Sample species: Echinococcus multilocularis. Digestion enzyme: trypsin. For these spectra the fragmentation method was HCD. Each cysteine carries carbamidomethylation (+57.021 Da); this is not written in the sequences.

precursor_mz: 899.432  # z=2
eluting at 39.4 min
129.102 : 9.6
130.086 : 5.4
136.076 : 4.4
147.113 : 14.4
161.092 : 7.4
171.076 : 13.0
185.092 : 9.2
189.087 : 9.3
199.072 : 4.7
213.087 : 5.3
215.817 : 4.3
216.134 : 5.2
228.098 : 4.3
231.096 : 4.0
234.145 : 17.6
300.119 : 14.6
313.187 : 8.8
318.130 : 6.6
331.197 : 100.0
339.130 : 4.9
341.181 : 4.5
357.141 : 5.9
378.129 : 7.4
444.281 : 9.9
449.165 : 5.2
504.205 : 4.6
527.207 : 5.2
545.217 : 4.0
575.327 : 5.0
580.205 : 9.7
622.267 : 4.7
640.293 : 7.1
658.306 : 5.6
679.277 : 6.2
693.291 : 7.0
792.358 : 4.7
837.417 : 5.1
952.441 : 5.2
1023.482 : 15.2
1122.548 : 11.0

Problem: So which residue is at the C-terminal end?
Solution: Lysine, i.e. K.

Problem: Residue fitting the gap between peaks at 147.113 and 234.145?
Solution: The spacing of 87.032 matches serine (S), whose residue mass is 87.032.

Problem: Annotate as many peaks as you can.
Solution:
* 147.113 = y1 +K
* 234.145 = y2 +S
* 331.197 = y3 +P
* 444.281 = y4 +I
* 575.327 = y5 +M
* 837.417 = y7 +FD
* 952.441 = y8 +D
* 1023.482 = y9 +A
* 1122.548 = y10 +V
* 189.087 = b2 +TS
* 318.130 = b3 +E
* 129.102 = y1-18
* 130.086 = y1-17
* 216.134 = y2-18
* 313.187 = y3-18
* 171.076 = b2-18
* 300.119 = b3-18
* 545.217 = b6-18
* 658.306 = b7-18
* 161.092 = a2
* 185.092 = int. PS
* 213.087 = int. ET-18
* 231.096 = int. ET
* 378.129 = int. DFD
* 449.165 = int. ADFD

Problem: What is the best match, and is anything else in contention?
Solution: TSETGSLVADFDMIPSK
Assignment confidence: 99%